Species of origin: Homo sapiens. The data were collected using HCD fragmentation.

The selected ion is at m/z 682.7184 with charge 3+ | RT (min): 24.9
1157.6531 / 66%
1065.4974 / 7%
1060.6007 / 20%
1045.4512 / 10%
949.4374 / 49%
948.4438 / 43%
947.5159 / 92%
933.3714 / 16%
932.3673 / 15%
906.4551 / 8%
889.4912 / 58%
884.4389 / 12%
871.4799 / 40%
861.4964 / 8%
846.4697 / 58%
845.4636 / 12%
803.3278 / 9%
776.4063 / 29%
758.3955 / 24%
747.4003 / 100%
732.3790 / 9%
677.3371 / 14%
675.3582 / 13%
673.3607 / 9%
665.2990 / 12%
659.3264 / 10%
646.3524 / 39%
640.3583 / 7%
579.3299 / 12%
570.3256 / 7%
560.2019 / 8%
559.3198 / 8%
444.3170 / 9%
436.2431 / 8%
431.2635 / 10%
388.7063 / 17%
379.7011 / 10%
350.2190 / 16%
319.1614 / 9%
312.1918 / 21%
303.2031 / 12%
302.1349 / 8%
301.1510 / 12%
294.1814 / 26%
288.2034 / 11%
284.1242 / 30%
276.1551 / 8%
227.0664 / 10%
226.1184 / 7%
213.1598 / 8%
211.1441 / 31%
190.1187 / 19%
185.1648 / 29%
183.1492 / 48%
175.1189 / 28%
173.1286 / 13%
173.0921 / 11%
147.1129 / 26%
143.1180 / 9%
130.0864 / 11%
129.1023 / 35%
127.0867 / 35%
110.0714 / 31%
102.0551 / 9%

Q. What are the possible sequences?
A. VIHSTHTLPLTVTSQQGVK
Confidence: confident, 99%
Could also be: none found

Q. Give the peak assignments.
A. 110.07: Imm-H; 129.10: y1-H2O; 130.09: y1-NH3; 147.11: y1; 183.15: internal LP-CO; 185.16: a2; 211.14: internal LP; 213.16: b2; 294.18: internal TLP-H2O; 303.20: y3; 312.19: internal TLP; 350.22: b3; 379.70: b7-H2O²⁺; 388.71: b7²⁺; 431.26: y4; 436.24: b8-H2O²⁺; 559.32: y5; 570.33: y11-H2O²⁺; 579.33: y11²⁺; 646.35: y6; 675.36: b6; 747.40: y7; 758.40: b7-H2O; 776.41: b7; 846.47: y8; 861.50: a8; 871.48: b8-H2O; 889.49: b8; 947.52: y9; 1060.60: y10; 1157.65: y11

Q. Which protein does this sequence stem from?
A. Latent-transforming growth factor beta-binding protein 1 (LTBP1, Q14766), residues 457 to 475.